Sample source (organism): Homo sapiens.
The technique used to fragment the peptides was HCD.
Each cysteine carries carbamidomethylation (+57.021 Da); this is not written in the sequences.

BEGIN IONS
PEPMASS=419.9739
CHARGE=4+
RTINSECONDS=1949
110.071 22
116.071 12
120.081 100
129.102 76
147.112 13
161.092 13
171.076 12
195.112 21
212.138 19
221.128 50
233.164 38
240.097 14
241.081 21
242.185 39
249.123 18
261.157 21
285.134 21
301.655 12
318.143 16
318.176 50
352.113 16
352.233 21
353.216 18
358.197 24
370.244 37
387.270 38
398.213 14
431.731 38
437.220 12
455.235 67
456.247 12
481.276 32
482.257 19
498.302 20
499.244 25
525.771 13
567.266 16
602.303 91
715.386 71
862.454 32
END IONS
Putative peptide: KLQQESTFLFHGNK - 99%
Formula: C76H117N21O22; Theoretical neutral mass: 1675.8682 Da; Explained intensity: 75%; Bond coverage: 12 of 13; From protein: Nuclear pore complex protein Nup50 (NUP50, Q9UKX7); Location: 229-242; Neutral mass: 1675.866 Da
Peak assignments: {"120.08": "imm. F", "602.30": "y5", "129.10": "y1-H2O", "715.39": "y6", "455.24": "y4", "221.13": "int TF-CO", "318.18": "y3", "242.19": "b2", "431.73": "y7++", "370.24": "b3", "481.28": "b4-NH3", "862.45": "y7", "358.20": "y6++", "110.07": "imm. H", "285.13": "int FH", "261.16": "y2", "352.23": "b3-H2O", "498.30": "b4", "482.26": "y8++", "353.22": "b3-NH3", "249.12": "int TF", "525.77": "y9++", "147.11": "y1", "301.66": "y5++"}